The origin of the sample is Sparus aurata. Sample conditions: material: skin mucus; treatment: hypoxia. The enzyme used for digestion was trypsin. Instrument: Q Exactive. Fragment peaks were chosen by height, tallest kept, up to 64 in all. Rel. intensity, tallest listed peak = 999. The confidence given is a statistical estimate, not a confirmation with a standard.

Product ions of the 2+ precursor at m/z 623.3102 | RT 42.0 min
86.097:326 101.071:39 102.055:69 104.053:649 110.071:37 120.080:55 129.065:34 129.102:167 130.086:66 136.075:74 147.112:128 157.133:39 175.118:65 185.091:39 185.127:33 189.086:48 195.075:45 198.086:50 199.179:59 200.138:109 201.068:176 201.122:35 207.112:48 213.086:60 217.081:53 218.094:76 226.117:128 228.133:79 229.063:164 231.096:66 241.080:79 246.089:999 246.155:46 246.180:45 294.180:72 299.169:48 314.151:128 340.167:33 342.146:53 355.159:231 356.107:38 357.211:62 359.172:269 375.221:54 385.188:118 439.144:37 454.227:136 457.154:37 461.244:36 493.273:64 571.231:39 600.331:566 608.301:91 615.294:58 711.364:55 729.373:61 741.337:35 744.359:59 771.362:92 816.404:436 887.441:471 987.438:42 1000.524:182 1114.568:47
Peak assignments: 246.089 -> b2+; 104.053 -> imm. M; 600.331 -> y5+; 887.441 -> y8+; 816.404 -> y7+; 86.097 -> imm. L/I; 359.172 -> b3+; 355.159 -> int EPQ; 1000.524 -> y9+; 129.102 -> y1-H2O+; 229.063 -> b2-NH3+; 454.227 -> int PQEV; 147.112 -> y1+; 226.117 -> int PQ; 200.138 -> int NL-CO; 228.133 -> int NL; 218.094 -> a2+; 102.055 -> imm. E; 130.086 -> y1-NH3+; 357.211 -> y3-H2O+; 729.373 -> y6+; 711.364 -> y6-H2O+; 375.221 -> y3+; 342.146 -> b3-NH3+; 217.081 -> int SE; 299.169 -> int NLA; 189.086 -> int SE-CO; 1114.568 -> y10+; 246.180 -> y2+; 157.133 -> int LA-CO; 101.071 -> imm. Q; 185.127 -> int LA
Peptide call: MNLASEPQEVK, high, 99%
Modifications: none
Calculated monoisotopic mass: 1244.6071 Da
Matched intensity: 75%
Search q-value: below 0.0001
Measured neutral mass: 1244.606 Da
Stretches of unproven order: P7-Q8
Likely co-fragmented peptide: EEDTYDAQFK, 2+, precursor 623.27. Ions: 294.180 -> y2+; 493.273 -> y4+; 608.301 -> y5+; 771.362 -> y6+; 987.438 -> y8+